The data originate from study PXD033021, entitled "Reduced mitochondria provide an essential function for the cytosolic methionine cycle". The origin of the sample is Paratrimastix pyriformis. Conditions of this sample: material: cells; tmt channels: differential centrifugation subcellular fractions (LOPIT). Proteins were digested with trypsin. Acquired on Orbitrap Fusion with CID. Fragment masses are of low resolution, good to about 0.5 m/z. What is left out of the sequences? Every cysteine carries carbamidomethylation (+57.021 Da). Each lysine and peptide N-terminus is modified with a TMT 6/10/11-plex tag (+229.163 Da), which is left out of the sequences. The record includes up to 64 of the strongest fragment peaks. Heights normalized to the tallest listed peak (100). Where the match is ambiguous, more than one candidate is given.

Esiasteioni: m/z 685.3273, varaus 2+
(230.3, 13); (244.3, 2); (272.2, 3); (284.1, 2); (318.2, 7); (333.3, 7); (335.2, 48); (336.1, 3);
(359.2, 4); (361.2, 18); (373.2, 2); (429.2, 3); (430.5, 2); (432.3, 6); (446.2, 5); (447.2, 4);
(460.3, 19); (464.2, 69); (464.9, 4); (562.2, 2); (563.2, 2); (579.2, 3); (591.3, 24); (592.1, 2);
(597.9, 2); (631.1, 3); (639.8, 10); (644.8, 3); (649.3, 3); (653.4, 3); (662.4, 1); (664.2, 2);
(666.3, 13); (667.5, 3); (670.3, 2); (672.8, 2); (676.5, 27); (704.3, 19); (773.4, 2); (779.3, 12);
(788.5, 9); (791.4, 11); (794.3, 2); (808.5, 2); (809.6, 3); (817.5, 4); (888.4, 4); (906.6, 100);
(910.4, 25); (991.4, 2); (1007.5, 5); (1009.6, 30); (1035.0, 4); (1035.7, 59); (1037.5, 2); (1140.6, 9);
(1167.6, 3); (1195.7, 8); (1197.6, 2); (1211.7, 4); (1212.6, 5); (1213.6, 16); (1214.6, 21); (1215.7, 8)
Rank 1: MVMLSDECR
Probability: 99%
Monoisotopic mass: 1368.6403 Da; Intensity explained: 76%; Backbone bonds with an ion: 8 of 8; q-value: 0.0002; Source protein: cysteine desulfurase (PAPYR_904, A0ABQ8UT33); Location: 412-420; Measured neutral mass: 1368.640 Da; Order not shown by the fragments: none
Fragment annotation: 318.2 is y2-NH3, 333.3 is a1, 335.2 is y2, 361.2 is b1, 432.3 is a2, 446.2 is y3-H2O, 460.3 is b2, 464.2 is y3, 562.2 is y4-NH3, 579.2 is y4, 591.3 is b3, 592.1 is b3 isotope, 649.3 is y5-NH3, 666.3 is y5, 676.5 is precursor-H2O++, 704.3 is b4, 773.4 is b5-H2O, 779.3 is y6, 791.4 is b5, 888.4 is b6-H2O, 906.6 is b6, 910.4 is y7, 1007.5 is a7, 1009.6 is y8, 1035.7 is b7, 1167.6 is a8, 1195.7 is b8